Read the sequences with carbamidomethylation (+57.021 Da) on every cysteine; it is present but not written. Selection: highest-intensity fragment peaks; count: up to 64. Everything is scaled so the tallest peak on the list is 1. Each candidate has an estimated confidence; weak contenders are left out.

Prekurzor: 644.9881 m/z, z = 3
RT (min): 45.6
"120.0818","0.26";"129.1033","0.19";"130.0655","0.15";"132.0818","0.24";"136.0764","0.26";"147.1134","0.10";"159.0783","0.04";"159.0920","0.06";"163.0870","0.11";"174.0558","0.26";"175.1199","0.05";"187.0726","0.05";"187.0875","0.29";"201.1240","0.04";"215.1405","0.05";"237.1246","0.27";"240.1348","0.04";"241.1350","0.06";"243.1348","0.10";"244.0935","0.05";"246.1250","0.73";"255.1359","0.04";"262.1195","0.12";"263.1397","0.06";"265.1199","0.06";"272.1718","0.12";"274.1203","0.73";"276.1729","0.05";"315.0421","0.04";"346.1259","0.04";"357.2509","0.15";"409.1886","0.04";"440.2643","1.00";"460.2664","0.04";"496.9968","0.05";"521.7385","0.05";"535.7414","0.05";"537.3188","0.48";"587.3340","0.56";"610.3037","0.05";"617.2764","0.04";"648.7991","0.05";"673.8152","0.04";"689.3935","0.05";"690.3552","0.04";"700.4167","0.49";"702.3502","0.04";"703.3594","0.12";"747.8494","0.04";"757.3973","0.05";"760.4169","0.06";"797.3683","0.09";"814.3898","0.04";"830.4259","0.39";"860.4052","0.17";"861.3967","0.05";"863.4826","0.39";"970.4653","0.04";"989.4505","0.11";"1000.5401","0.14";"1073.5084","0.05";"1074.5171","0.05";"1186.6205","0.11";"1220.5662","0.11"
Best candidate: SWSEEKWHYLFPAPR - 0.99
Chemical formula: C93H125N23O23
Cleavages seen: 9 of 14
Source protein: Peptidase inhibitor R3HDML (R3HDML, Q9H3Y0)
Location: 137-151
Precursor neutral mass: 1931.942 Da
Residues the ladder does not order: S1-W2, S3-K6, P12-A13
Ion assignments: y4+ at 440.26 | a2+ at 246.13 | b2+ at 274.12 | y5+ at 587.33 | y6+ at 700.42 | y13++ at 830.43 | y7+ at 863.48 | immonium F at 120.08 | immonium Y at 136.08 | y8+ at 1000.54 | y2+ at 272.17 | y9+ at 1186.62 | immonium W at 159.09 | b8++ at 535.74 | y1+ at 175.12 | b10++ at 673.82 | b9++ at 617.28 | int. SEE at 346.13

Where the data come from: Taxonomy: Homo sapiens. The protein sample was treated with trypsin for digestion. Fragmented by HCD.